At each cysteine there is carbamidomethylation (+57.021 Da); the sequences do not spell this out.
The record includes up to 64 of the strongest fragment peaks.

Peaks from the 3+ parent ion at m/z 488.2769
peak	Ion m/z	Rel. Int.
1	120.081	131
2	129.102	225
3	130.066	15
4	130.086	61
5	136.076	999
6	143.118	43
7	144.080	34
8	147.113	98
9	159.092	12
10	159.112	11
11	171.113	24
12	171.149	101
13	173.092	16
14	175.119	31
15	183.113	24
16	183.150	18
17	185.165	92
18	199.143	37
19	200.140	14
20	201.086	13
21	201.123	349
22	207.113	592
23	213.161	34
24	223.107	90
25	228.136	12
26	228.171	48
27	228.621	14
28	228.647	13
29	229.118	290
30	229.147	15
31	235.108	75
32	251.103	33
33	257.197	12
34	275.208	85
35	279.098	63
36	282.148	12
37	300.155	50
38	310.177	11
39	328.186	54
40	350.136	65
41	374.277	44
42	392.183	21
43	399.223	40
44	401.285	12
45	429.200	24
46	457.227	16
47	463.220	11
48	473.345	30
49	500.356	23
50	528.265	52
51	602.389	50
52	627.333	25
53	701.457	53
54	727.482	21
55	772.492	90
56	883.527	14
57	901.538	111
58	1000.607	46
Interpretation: AYDLVEAVEVVKK
Confidence in the match: almost certain
Modifications: none
Elemental formula: C67H111N15O21
Calculated monoisotopic mass: 1461.8079 Da
Error: +0.7 ppm
Matched intensity: 87%
Cleavages seen: 11 of 12
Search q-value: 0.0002
Measured neutral mass: 1461.809 Da
Ion assignments: 129.102 [y(1)-H2O], 130.086 [y(1)-NH3], 136.076 [immonium Y], 143.118 [internal AV-CO], 147.113 [y(1)], 171.113 [internal AV], 171.149 [internal VV-CO], 173.092 [internal EA-CO], 185.165 [internal LV-CO], 199.143 [internal VV], 201.086 [internal EA], 201.123 [internal DL-CO], 207.113 [a(2)], 213.161 [internal LV], 228.171 [internal VK], 229.118 [internal DL], 235.108 [b(2)], 251.103 [internal YD-CO], 257.197 [y(2)-H2O], 275.208 [y(2)], 279.098 [internal YD], 300.155 [internal VEA], 328.186 [internal DLV], 350.136 [b(3)], 374.277 [y(3)], 392.183 [internal YDL], 399.223 [internal VEAV], 429.200 [internal EAVE], 457.227 [internal DLVE], 463.220 [b(4)], 473.345 [y(4)], 602.389 [y(5)], 701.457 [y(6)], 772.492 [y(7)], 883.527 [y(8)-H2O], 901.538 [y(8)], 1000.607 [y(9)]

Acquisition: Protein cleavage by trypsin. Tandem mass spectra were obtained on Q Exactive HF by means of HCD fragmentation.